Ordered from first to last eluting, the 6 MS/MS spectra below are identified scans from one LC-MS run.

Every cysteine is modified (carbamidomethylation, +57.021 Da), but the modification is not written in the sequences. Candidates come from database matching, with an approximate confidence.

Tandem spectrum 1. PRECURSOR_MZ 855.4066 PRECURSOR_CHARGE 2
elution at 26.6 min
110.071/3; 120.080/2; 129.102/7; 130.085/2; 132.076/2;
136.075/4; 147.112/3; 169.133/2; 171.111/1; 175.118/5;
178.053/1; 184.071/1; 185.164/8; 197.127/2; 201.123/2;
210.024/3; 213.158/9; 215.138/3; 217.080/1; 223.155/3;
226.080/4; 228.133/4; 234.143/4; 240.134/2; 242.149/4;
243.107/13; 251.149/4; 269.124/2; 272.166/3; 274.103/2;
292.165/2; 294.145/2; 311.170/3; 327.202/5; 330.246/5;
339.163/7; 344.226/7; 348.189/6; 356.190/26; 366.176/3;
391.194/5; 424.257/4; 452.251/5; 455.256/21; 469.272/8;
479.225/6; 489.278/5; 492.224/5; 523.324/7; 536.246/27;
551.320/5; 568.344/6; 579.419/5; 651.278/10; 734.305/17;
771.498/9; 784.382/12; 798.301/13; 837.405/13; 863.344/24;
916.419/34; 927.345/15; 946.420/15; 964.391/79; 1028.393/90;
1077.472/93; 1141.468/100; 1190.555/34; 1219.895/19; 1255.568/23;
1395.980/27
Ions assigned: y1 at 147.11, y2 at 234.14, y3 at 348.19, y4 at 479.23, y5 at 536.25, y6 at 651.28, y7 at 798.30, y8 at 927.35, y9 at 1028.39, y10 at 1141.47, b2 at 213.16, b3 at 327.20, b4 at 455.26, b5 at 568.34, y1-H2O at 129.10, y1-NH3 at 130.09, y7-CH4SO at 734.31, b5-NH3 at 551.32, a2 at 185.16, internal LNQ at 356.19, internal LNQL at 469.27
Candidate peptides:
1. VLNQLLTEM(ox)DGMNSK with an M+1 precursor (99%)
Theoretical neutral mass: 1707.8172 Da
Source protein: Cell division cycle protein 48 (PPAR00522_LOCUS7391, A0A6U0V8L6)
Neutral mass: 1708.799 Da (M+1 peak)

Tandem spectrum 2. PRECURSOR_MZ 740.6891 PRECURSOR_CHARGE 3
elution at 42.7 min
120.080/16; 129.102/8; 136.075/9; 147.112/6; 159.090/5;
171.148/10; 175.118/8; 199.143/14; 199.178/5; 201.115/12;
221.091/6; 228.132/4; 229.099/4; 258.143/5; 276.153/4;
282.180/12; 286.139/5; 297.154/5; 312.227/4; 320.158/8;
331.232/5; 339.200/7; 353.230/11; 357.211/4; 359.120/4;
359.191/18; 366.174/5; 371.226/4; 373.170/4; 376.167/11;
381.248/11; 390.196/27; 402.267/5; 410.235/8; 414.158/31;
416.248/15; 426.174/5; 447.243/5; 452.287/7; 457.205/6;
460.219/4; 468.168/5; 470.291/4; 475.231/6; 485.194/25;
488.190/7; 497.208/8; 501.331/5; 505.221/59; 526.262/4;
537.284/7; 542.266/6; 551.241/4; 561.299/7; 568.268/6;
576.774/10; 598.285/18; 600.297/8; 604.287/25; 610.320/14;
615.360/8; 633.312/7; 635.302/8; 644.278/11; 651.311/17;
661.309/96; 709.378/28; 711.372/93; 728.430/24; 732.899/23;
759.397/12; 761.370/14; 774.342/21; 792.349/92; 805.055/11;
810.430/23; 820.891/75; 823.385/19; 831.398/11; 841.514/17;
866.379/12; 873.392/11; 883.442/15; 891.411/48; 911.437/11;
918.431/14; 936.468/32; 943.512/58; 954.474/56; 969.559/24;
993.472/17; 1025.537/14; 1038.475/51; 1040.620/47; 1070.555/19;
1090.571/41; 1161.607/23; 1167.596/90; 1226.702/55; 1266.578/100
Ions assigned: y1 at 147.11, y2 at 276.15, y3 at 390.20, y4 at 505.22, y5 at 604.29, y6 at 661.31, y7 at 792.35, y8 at 891.41, y9 at 1038.48, y11 at 1266.58, b2 at 199.14, b3 at 312.23, b5 at 470.29, b9 at 883.44, b10 at 954.47, y1-H2O at 129.10, y2-H2O at 258.14, y3-NH3 at 373.17, y4-NH3 at 488.19, y6-NH3 at 644.28, y7-H2O at 774.34, y8-H2O at 873.39, b4-H2O at 381.25, b5-H2O at 452.29, b10-H2O at 936.47, a2 at 171.15, internal VISA at 371.23, internal PMF at 376.17, internal PSND at 414.16, internal PMFV at 475.23, internal PSNDA at 485.19, immonium F at 120.08
Candidate peptides:
1. VVISAPSNDAPMFVMGVN(deam)NEK (95%)
Theoretical neutral mass: 2219.0602 Da
Error: -6.6 ppm
Neutral mass: 2219.045 Da

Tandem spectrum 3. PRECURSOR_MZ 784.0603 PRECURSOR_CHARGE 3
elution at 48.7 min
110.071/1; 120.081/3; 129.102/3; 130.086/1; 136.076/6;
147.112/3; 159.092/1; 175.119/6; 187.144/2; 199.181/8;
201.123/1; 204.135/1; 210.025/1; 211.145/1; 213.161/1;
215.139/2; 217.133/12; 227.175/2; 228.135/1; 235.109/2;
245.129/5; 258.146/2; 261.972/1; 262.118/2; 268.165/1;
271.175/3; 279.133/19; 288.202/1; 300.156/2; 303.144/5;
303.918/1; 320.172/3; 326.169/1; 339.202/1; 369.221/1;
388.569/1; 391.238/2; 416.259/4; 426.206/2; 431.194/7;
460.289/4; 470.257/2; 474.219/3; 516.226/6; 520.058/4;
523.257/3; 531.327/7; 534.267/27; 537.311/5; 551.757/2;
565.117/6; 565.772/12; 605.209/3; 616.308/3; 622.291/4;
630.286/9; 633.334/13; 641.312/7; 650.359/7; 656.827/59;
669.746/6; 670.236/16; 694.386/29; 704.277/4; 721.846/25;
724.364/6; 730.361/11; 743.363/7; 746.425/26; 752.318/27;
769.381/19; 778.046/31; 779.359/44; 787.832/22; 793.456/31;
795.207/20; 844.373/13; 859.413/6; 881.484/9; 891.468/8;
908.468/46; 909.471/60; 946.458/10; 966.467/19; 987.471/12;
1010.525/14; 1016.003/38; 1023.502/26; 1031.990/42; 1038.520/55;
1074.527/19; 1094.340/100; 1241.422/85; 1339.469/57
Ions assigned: y1 at 175.12, y2 at 288.20, y4 at 460.29, y5 at 531.33, y6 at 694.39, y7 at 793.46, y8 at 908.47, y9 2+ at 523.26, y12 2+ at 656.83, y15 2+ at 859.41, y17 2+ at 966.47, y18 2+ at 1016.00, b2 at 320.17, b4 at 534.27, b5 at 633.33, b6 at 746.43, b7 at 909.47, b8 at 1038.52, b12 2+ at 721.85, b13 2+ at 779.36, b18 2+ at 1031.99, y2-NH3 at 271.18, b2-NH3 at 303.14, b5-NH3 at 616.31, b7-H2O at 891.47, b17-H2O 2+ at 987.47, a3 at 391.24, a7 at 881.48, a8 at 1010.53, prec-H2O 3+ at 778.05, internal PL at 211.15, internal VL at 213.16, internal YA at 235.11, internal GPL at 268.17, immonium Y at 136.08
Candidate peptides:
1. YRVDVLYEGPLDDVYATAIR plus a sodium ion in place of a proton (+21.982 Da), site not determined (90%)
Source protein: Elongation factor Tu, chloroplastic (PPAR00522_LOCUS3207, A0A6U0UDS7)
Neutral mass: 2349.159 Da

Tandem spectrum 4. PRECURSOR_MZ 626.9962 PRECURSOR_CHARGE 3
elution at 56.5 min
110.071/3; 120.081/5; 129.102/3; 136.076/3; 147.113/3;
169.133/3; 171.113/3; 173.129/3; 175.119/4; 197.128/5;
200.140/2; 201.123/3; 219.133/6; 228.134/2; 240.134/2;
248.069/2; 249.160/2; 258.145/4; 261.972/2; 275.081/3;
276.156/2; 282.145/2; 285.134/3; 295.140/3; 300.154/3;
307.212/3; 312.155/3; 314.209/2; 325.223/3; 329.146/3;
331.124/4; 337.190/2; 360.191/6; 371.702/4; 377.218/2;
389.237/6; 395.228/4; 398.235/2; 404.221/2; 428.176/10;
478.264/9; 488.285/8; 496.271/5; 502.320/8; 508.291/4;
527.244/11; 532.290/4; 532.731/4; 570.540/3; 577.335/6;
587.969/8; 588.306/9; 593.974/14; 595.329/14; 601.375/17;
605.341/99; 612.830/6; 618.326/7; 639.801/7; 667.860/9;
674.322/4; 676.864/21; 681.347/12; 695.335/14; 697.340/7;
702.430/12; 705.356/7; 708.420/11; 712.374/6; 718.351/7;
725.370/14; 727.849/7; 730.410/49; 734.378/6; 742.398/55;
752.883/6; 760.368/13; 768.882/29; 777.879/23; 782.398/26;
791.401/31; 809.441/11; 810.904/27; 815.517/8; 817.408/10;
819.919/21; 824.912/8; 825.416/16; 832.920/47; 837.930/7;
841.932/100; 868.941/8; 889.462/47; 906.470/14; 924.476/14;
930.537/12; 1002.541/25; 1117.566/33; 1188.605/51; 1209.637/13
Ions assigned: y1 at 147.11, y2 at 276.16, y3 at 389.24, y4 at 502.32, y6 at 702.43, y7 at 815.52, y12 2+ at 676.86, y13 2+ at 734.38, y14 2+ at 791.40, y15 2+ at 841.93, y16 3+ at 593.97, b2 at 197.13, b5 at 527.24, y1-H2O at 129.10, y2-H2O at 258.15, y11-H2O 2+ at 618.33, y12-H2O 2+ at 667.86, y13-H2O 2+ at 725.37, y14-H2O 2+ at 782.40, y15-H2O 2+ at 832.92, b7-H2O at 695.34, a2 at 169.13, internal NDV at 329.15, internal TND at 331.12, internal PTND at 428.18
Candidate peptides:
1. VPTNDVSVVDLTVLLEK and a potassium ion in place of a proton (+37.956 Da), position not fixed by the fragments (90%)
Neutral mass: 1877.967 Da

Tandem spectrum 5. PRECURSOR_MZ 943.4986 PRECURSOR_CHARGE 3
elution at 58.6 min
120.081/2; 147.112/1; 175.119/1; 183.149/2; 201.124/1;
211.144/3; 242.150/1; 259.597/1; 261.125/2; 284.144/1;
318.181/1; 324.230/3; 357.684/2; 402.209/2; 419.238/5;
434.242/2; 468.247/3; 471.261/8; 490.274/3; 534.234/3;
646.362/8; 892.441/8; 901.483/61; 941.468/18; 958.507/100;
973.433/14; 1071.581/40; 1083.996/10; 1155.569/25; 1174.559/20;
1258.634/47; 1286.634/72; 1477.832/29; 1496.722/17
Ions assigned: y1 at 175.12, y3 at 419.24, y4 at 490.27, y6 at 646.36, y9 at 901.48, y10 at 958.51, y11 at 1071.58, b9 at 973.43, b12 at 1286.63, y3-NH3 at 402.21, y10-NH3 at 941.47, a12 at 1258.63, internal IP-CO at 183.15, internal LS at 201.12, internal IP at 211.14, internal IM(ox) at 261.13, internal PIIM(ox) at 471.26, immonium F at 120.08
Candidate peptides:
1. GGDFRVPEDLSIPIIM(ox)IGPGTGVAPFR with an M+1 precursor (85%)
Theoretical neutral mass: 2826.4738 Da
Neutral mass: 2827.474 Da (M+1 peak)

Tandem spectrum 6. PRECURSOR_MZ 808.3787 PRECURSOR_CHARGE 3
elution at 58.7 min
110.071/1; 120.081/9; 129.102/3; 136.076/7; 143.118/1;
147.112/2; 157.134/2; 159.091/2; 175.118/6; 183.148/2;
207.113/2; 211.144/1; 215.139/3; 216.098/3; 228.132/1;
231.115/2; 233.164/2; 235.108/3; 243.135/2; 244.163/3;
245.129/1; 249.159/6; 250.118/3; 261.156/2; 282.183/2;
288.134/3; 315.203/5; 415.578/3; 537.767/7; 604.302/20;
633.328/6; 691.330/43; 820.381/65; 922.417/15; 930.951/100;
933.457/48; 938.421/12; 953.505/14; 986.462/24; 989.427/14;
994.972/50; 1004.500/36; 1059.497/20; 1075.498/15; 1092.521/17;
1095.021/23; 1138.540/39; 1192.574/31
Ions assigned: y1 at 175.12, y5 at 604.30, y6 at 691.33, y8 at 933.46, y9 at 1004.50, y11 at 1192.57, y17 2+ at 930.95, y18 2+ at 994.97, y19 2+ at 1059.50, y20 2+ at 1095.02, y21 2+ at 1138.54, b2 at 235.11, b8 at 820.38, y18-NH3 2+ at 986.46, b3-H2O at 288.13, a2 at 207.11, internal LE-CO at 215.14, internal TN at 216.10, internal LE at 243.14, immonium F at 120.08
Candidate peptides:
1. FSAEQGLSFIETSALESTNVDR with a sodium ion in place of a proton (+21.982 Da); the site is not settled (90%)
Source protein: Uncharacterized protein (PPAR00522_LOCUS6464, A0A7S0YH17)
Neutral mass: 2422.114 Da

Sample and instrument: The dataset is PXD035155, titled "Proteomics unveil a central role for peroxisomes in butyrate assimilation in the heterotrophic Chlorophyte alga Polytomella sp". The sample was obtained from Polytomella sp. SAG 198.80. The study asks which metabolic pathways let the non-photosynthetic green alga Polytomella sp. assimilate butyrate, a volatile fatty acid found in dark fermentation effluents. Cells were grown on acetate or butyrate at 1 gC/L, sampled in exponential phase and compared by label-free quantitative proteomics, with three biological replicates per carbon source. Conditions of this sample: strain: SAG 198.80; material: cells; medium: HAP medium with acetate (1 gC/L); time: exponential growth phase. Proteins were subjected to digestion with trypsin. Acquisition was done on Q Exactive HF.